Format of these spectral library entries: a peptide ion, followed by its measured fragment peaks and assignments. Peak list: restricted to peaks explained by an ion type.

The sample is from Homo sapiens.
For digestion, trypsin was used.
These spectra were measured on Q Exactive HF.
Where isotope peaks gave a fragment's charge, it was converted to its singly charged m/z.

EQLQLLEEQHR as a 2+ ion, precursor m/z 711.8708
m=175.118;h=753 "y1"
m=240.097;h=691 "b2-H2O"
m=258.108;h=478 "b2"
m=353.181;h=416 "b3-H2O"
m=569.277;h=427 "y4"
m=698.319;h=623 "y5"
m=811.402;h=1000 "y6"
m=924.486;h=906 "y7"
m=1052.554;h=379 "y8"
m=1165.618;h=550 "y9"
Assignment confidence: 99%

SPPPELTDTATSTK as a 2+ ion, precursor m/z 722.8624
m=147.113;h=77 "y1"
m=157.097;h=489 "a2"
m=185.092;h=261 "b2"
m=195.113;h=47 "int. PP"
m=227.103;h=57 "int. PE"
m=248.162;h=34 "y2"
m=264.134;h=55 "b3-H2O"
m=282.145;h=76 "b3"
m=324.156;h=34 "int. PPE"
m=335.193;h=32 "y3"
m=436.239;h=57 "y4"
m=538.288;h=85 "int. PPELT"
m=608.326;h=111 "y6"
m=653.314;h=76 "int. PPELTD"
m=824.403;h=106 "y8"
m=937.489;h=72 "y9"
m=1066.522;h=71 "y10"
m=1145.568;h=31 "y11-H2O"
m=1163.580;h=443 "y11"
m=1242.623;h=100 "y12-H2O"
m=1260.633;h=1000 "y12"
m=1357.688;h=88 "y13"
Assignment confidence: 99%